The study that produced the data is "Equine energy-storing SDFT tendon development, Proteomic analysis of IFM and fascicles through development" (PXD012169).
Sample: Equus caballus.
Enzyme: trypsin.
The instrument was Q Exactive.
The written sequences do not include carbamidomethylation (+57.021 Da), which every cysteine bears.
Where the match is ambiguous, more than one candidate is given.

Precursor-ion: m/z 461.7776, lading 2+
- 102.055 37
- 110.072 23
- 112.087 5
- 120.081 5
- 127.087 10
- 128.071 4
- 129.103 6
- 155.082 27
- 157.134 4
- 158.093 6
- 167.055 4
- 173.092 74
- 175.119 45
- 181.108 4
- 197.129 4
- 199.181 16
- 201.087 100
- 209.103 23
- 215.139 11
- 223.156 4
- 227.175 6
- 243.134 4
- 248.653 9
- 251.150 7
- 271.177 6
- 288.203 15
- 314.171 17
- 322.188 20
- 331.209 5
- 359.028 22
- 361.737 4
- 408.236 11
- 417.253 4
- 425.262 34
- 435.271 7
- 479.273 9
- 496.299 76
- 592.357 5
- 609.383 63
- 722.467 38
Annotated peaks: 201.087 [b2]; 496.299 [y4]; 173.092 [a2]; 609.383 [y5]; 175.119 [y1]; 722.467 [y6]; 102.055 [imm E]; 425.262 [y3]; 110.072 [imm H]; 209.103 [internal AH]; 322.188 [internal LAH]; 314.171 [b3]; 199.181 [internal LL-CO]; 288.203 [y2]; 215.139 [internal EL-CO]; 408.236 [y3-NH3]; 479.273 [y4-NH3]; 248.653 [y4++]; 435.271 [internal LLAH]; 251.150 [internal HL]; 227.175 [internal LL]; 158.093 [y1-NH3]; 271.177 [y2-NH3]; 592.357 [y5-NH3]; 112.087 [imm R-NH3]; 181.108 [internal AH-CO]; 243.134 [internal EL]; 223.156 [internal HL-CO]; 417.253 [y7-H2O++]; 361.737 [y6++]
Call: AELLAHLR [99%]
PTMs: none; Elemental formula: C41H71N13O11; Error: +1.1 ppm; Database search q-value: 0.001; Protein match: Collagen alpha-3(VI) chain (COL6A3, A0A5F5PTP6); Protein positions: 806-813; Measured neutral mass: 921.541 Da